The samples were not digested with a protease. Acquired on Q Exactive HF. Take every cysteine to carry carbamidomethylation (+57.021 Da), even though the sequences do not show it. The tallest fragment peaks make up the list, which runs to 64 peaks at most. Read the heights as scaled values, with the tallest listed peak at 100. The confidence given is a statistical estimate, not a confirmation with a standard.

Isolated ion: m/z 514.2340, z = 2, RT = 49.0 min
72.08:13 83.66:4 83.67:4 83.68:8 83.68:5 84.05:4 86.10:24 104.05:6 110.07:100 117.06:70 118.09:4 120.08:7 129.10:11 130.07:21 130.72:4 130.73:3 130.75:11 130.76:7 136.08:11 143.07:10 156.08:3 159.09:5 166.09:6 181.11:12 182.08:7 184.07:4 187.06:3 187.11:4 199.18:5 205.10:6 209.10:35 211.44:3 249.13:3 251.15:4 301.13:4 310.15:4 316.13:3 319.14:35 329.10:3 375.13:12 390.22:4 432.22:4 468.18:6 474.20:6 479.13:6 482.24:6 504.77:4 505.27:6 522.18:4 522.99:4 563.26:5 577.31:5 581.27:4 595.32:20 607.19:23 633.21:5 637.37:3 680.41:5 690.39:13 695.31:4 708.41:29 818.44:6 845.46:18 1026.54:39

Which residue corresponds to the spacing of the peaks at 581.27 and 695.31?
For a gap of 114.04, the match is asparagine (N), with residue mass 114.04.

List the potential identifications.
HADGSLNQW [very likely, 95%]

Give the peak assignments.
84.05 (Q-17 immonium), 86.10 (L/I immonium), 110.07 (H immonium), 159.09 (W immonium), 181.11 (a2), 205.10 (y1), 209.10 (b2), 316.13 (y2-17), 468.18 (b5), 563.26 (b6-18), 581.27 (b6), 695.31 (b7)
Probable second peptide in the scan: HATTALLHY, charge 2, m/z 513.77; its peaks: 182.08 (y1), 310.15 (b3), 319.14 (y2), 432.22 (y3), 482.24 (b5), 595.32 (b6), 708.41 (b7), 818.44 (y7), 845.46 (b8)